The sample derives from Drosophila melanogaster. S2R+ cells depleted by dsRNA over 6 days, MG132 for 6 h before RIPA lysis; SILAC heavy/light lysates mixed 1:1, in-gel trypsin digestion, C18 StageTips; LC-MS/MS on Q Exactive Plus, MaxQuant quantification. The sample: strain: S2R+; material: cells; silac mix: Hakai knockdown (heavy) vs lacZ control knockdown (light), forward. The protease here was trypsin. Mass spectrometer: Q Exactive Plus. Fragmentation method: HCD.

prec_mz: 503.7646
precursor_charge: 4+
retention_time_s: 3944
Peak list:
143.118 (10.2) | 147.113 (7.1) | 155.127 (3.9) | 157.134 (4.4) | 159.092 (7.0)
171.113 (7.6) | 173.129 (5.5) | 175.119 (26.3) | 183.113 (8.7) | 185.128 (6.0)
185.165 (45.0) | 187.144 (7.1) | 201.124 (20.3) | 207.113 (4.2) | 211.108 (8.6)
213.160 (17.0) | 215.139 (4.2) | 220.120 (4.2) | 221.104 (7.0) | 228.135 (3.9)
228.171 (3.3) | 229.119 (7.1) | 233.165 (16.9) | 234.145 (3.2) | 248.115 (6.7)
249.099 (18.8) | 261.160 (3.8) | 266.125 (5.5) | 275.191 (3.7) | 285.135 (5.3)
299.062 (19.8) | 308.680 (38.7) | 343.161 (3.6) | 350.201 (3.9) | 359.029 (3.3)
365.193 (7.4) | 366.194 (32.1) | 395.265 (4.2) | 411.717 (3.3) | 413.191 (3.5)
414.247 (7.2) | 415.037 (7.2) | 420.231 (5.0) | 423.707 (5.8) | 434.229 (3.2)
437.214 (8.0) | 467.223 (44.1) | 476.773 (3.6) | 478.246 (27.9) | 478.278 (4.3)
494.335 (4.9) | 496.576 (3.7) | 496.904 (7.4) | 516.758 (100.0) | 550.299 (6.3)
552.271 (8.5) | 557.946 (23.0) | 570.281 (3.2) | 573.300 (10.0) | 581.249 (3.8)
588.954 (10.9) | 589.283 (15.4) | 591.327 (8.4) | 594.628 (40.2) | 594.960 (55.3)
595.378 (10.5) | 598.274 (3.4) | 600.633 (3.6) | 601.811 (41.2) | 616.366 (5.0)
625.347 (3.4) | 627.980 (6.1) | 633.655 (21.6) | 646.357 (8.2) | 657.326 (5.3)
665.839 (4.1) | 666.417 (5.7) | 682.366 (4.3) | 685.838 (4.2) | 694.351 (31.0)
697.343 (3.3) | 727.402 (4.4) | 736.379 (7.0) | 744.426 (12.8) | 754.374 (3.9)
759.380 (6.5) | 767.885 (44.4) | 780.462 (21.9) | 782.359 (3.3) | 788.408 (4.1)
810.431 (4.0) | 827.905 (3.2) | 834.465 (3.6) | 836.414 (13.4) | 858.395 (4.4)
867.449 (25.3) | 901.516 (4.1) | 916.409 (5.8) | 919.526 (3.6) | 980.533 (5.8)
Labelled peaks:
- y1, 175.119
- y5²⁺, 308.680
- y6²⁺, 366.194
- y7²⁺, 423.707
- y8²⁺, 467.223
- y9²⁺, 516.758
- y10²⁺, 573.300
- y11²⁺, 601.811
- y12²⁺, 665.839
- y13²⁺, 694.351
- y14²⁺, 767.885
- y15²⁺, 836.414
- y15³⁺, 557.946
- y16³⁺, 600.633
- y17³⁺, 633.655
- b2, 213.160
- b4, 478.278
- b5, 625.347
- b6, 682.366
- b7, 810.431
- b8, 867.449
- b8²⁺, 434.229
- b9, 980.533
- y8-NH3, 916.409
- y12-NH3²⁺, 657.326
- y13-NH3²⁺, 685.838
- y15-NH3²⁺, 827.905
- a2, 185.165
- int(GI-CO), 143.118
- int(GI), 171.113
- int(ID-CO), 201.124
- int(VQ), 228.135
- int(ID), 229.119
- int(QH), 266.125
- int(HF), 285.135
- int(VQH), 365.193
- int(QHF), 413.191
Top hit: IVQHFGQGIVSDDGRIDR
Probability correct: 0.99
PTMs: none
Formula: C86H138N28O28
Calculated monoisotopic mass: 2011.0235 Da
Matched intensity: 55%
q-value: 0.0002
Neutral mass: 2011.029 Da
Order taken from the database: G14-D17